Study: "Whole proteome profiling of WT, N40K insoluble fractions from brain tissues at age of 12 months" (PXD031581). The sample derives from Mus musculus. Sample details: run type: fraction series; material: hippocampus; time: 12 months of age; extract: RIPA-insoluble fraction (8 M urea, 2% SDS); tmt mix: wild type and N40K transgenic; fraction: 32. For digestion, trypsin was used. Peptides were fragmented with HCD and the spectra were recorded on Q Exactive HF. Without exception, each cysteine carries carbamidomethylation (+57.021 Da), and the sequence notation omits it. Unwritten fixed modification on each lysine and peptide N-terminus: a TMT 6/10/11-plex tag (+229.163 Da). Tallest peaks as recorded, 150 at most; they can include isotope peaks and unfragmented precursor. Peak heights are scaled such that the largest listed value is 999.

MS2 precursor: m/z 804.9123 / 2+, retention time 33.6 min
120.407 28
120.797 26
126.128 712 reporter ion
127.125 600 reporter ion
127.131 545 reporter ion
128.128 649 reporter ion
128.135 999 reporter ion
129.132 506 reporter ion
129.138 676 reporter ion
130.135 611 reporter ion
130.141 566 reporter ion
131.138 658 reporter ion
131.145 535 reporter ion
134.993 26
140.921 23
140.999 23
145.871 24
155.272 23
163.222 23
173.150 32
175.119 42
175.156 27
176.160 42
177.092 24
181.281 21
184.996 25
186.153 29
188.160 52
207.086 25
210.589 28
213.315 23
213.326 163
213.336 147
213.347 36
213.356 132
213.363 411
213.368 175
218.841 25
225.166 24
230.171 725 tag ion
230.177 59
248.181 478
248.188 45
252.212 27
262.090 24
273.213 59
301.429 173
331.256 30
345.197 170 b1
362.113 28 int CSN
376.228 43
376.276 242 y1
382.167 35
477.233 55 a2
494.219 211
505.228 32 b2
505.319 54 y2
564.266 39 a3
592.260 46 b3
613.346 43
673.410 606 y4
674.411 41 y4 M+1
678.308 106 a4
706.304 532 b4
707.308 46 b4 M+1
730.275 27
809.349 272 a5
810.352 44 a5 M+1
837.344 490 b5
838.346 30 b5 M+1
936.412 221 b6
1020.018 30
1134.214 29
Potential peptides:
  DCSNMVPAEK (0.99)
Modifications: only the fixed ones; Chemical formula: C61[13C]8H115N15[15N]2O22S2; Precursor mass error: +2.9 ppm; Share of listed intensity explained: 78%; Organism: Mus musculus; Precursor neutral mass: 1607.810 Da; Stretches of unproven order: P7-A8